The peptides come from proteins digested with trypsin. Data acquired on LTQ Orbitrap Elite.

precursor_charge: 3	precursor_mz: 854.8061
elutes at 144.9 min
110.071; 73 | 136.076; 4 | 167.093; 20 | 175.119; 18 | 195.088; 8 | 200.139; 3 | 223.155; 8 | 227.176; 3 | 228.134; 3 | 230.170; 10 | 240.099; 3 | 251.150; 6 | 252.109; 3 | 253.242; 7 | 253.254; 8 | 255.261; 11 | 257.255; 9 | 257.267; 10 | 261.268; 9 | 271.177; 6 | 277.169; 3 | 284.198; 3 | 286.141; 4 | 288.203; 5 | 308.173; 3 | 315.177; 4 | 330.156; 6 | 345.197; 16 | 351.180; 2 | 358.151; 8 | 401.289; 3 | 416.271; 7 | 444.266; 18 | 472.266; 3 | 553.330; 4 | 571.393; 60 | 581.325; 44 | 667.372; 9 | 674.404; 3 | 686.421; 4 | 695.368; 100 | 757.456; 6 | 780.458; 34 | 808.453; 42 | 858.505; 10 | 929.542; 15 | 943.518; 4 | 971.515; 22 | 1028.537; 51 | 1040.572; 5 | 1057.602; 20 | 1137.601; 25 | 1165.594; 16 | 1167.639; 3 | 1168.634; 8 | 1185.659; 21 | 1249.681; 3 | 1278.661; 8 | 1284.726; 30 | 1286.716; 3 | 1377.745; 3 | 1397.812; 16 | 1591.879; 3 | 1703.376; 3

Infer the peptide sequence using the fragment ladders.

Precursor at m/z 854.8061 and 3+, hence neutral mass 2561.396 Da.

The y series goes from the C-terminus, and its starting value is water plus a proton (19.018):
y1 175.119: +156.101 = R
y2 288.203: +113.084 = L/I
y3 401.289: +113.086 = L/I
y5 571.393: +170.104 = a gap that fits A + V, or G + L/I (order open)
y6 686.421: +115.028 = D
y7 757.456: +71.035 = A
y8 858.505: +101.049 = T
y9 929.542: +71.037 = A
y10 1057.602: +128.060 = Q
y11 1185.659: +128.057 = Q
y12 1284.726: +99.067 = V
y13 1397.812: +113.086 = L/I
y15 1591.879: +194.067 = a gap that fits G + H (order open)
Subtract the last y ion from the whole peptide (MH+): 970.52 = unidentified residues

With a proton (1.007) as the starting point, the b ladder from the N-terminus reads:
b1 345.197: +344.190 = D with the terminal +229.16
b2 444.266: +99.069 = V
b3 581.325: +137.059 = H
b4 695.368: +114.043 = N
b5 808.453: +113.085 = L/I
b6 971.515: +163.062 = Y
b7 1028.537: +57.022 = G
b8 1165.594: +137.057 = H
b10 1377.745: +212.151 = a gap that fits L/I + V (order open)

Result: [TMT6plex]-DVHNLYGHLVQQATAD<170.104>LLR, incomplete where a mass is shown. Leu and Ile weigh the same, so both are written L.

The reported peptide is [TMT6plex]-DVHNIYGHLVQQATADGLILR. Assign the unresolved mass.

GL weighs 170.106, for the gap of 170.104.
The whole peptide comes to 2561.392 Da, against 2561.396 measured.

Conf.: 0.99
What each peak is: {"695.368": "b4", "110.071": "imm. H", "571.393": "y5", "1028.537": "b7", "581.325": "b3", "808.453": "b5", "780.458": "a5", "1284.726": "y12", "1137.601": "a8", "971.515": "b6", "1185.659": "y11", "167.093": "int. GH-CO", "1057.602": "y10", "175.119": "y1", "444.266": "b2", "1165.594": "b8", "345.197": "b1", "1397.812": "y13", "929.542": "y9", "230.170": "whole tag", "858.505": "y8", "667.372": "a4", "1168.634": "y11-NH3", "223.155": "int. HL-CO", "358.151": "int. YGH", "195.088": "int. GH", "416.271": "a2", "271.177": "y2-NH3", "757.456": "y7", "251.150": "int. HL", "1040.572": "y10-NH3", "288.203": "y2", "943.518": "a6", "686.421": "y6", "553.330": "a3", "286.141": "int. DGL", "136.076": "imm. Y", "308.173": "int. GHL", "252.109": "int. HN", "1167.639": "y11-H2O", "1591.879": "y15", "200.139": "int. NI-CO", "1377.745": "b10", "228.134": "int. NI", "227.176": "int. LI", "284.198": "int. GLI", "401.289": "y3", "351.180": "int. VHN"}